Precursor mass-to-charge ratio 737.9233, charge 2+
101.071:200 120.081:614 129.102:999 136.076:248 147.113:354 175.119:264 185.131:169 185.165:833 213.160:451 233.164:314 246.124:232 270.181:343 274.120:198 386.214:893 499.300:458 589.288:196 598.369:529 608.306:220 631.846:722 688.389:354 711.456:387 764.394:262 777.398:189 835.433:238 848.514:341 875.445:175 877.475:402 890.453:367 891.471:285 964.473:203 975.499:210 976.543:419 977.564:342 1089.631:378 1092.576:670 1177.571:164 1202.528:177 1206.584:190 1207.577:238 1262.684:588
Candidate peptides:
1) VIGIDEHLVIPNR [0.99]
Modified residues: none
Molecular formula: C66H111N19O19
Monoisotopic mass: 1473.8304 Da
Mass error: +1.1 ppm
Labelled peaks: 175.119 y1+; 185.165 a2+; 213.160 b2+; 270.181 b3+; 386.214 y3+; 499.300 y4+; 598.369 y5+; 631.846 y11++; 688.389 y12++; 711.456 y6+; 764.394 b7+; 848.514 y7+; 877.475 b8+; 976.543 b9+; 1089.631 b10+; 1092.576 y9+; 1262.684 y11+
Probably co-isolated: FLKEVC(cam)LLNQENIMDSKK, 3+, precursor 737.05. Ions: 147.113 y1+; 608.306 y5+; 777.398 b6+; 835.433 y7+; 964.473 y8+; 1206.584 y10+

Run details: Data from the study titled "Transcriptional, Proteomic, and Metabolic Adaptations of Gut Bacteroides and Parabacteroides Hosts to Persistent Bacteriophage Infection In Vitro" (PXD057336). Digestion protease: trypsin. These are HCD spectra acquired on Orbitrap Exploris 480.